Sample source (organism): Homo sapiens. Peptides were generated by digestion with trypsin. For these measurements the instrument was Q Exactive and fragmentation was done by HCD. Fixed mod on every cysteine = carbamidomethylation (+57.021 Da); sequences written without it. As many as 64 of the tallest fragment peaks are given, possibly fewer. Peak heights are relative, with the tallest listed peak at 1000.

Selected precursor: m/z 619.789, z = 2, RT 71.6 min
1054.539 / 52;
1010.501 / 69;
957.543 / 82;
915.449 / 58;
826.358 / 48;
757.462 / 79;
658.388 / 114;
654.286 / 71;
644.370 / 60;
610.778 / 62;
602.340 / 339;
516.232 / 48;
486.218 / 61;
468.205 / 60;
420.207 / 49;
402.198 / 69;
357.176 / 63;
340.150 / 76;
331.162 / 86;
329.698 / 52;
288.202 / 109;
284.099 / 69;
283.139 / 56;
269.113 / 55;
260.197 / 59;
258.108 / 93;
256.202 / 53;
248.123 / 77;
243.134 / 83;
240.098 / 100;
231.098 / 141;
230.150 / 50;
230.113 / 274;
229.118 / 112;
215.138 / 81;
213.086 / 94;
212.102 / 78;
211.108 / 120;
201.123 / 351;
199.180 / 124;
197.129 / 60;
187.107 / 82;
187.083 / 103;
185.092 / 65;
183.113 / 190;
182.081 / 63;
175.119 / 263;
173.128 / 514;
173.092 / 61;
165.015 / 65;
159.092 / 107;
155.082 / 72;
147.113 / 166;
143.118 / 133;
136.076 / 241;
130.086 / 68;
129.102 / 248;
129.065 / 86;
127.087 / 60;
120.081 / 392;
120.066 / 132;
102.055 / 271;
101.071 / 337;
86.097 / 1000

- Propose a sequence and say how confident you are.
  1. EVEQWFATQT 99%

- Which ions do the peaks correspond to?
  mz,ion
101.071,immonium Q
102.055,a(1)
120.066,y(1)
120.081,immonium F
159.092,immonium W
201.123,a(2)
211.108,b(2)-H2O
229.118,b(2)
230.113,y(2)-H2O
231.098,y(2)-NH3
248.123,y(2)
331.162,y(3)-H2O
340.150,b(3)-H2O
357.176,int(VEQ)
402.198,y(4)-H2O
420.207,y(4)
468.205,b(4)-H2O
486.218,b(4)
610.778,precursor-H2O++
654.286,b(5)-H2O